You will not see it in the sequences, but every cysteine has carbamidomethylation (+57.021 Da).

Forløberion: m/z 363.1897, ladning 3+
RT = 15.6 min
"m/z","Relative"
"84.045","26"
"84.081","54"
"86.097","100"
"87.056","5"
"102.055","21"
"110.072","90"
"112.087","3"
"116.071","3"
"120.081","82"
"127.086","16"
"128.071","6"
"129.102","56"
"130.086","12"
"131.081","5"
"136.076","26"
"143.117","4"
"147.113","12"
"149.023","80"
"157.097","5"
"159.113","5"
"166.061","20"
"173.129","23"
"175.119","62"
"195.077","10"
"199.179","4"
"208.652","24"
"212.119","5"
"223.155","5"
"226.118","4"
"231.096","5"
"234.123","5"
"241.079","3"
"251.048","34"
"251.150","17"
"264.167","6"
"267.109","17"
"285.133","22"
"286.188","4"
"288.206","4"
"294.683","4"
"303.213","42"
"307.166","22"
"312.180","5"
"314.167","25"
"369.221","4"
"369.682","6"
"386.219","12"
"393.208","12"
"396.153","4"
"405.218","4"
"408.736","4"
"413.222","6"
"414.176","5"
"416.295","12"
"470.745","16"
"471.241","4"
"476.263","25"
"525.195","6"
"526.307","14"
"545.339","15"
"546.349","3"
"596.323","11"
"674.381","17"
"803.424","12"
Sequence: FHEEEIKR
Reliability: 0.99
Chemical formula: C48H74N14O15 | Precursor mass error: +1.3 ppm | Explained intensity: 58% | Backbone bonds with an ion: 7 of 7 | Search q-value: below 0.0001 | Neutral mass: 1086.547 Da | Order taken from the database: none
Fragment assignments: 86.097 (imm. L/I); 110.072 (imm. H); 120.081 (imm. F); 175.119 (y1+); 84.081 (imm. K-NH3); 303.213 (y2+); 84.045 (imm. E-H2O); 314.167 (y7+++); 208.652 (y3++); 285.133 (b2+); 102.055 (imm. E); 674.381 (y5+); 267.109 (internal HE); 470.745 (y7++); 545.339 (y4+); 803.424 (y6+); 416.295 (y3+); 393.208 (y6-H2O++); 525.195 (internal HEEE); 264.167 (y4-H2O++); 414.176 (b3+); 286.188 (y2-NH3+); 396.153 (internal HEE); 112.087 (imm. R-NH3)

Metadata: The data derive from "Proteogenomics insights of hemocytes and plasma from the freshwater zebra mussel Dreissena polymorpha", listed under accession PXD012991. This one is from Dreissena polymorpha. The protease used was trypsin. Acquired on Q Exactive.